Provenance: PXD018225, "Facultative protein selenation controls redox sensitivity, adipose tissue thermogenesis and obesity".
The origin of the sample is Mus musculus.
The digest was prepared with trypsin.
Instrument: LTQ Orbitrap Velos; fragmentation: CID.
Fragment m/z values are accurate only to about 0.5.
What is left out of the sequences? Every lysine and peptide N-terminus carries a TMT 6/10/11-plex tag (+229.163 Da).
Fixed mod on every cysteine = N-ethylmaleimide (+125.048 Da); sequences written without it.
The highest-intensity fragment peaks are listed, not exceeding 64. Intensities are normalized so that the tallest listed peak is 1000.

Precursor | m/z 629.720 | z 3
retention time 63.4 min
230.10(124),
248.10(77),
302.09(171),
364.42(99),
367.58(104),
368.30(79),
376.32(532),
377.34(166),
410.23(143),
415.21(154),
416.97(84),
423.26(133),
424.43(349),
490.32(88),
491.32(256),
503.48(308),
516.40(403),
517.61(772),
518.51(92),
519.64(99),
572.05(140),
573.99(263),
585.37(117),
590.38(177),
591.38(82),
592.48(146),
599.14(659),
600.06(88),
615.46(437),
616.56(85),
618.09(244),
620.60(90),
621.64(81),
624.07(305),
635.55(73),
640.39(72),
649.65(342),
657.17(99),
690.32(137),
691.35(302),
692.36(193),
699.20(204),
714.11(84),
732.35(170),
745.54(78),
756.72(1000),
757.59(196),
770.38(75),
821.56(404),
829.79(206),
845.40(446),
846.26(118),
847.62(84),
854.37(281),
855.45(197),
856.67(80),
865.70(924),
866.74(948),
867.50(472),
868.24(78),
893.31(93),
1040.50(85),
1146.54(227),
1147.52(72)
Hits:
1) FKLWYTVDK, 0.99
Modifications: only the fixed ones; Formula: C84[13C]12H146N15[15N]3O20; Bond coverage: 6 of 8; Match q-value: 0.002; Taxon: Mus musculus; Observed mass: 1886.138 Da; Stretches of unproven order: F1-L3
What each peak is:
ion	m/z
y1	376.32
b3^2	424.43
y2	491.32
b4^2	517.61
y3	590.38
y3 isotope	591.38
b5^2	599.14
prec-H2O^3	624.07
b6-H2O^2	640.39
b6^2	649.65
y4	691.35
b7^2	699.20
b8^2	756.72
b3	847.62
y5	854.37
y5 isotope	855.45
y6	1040.50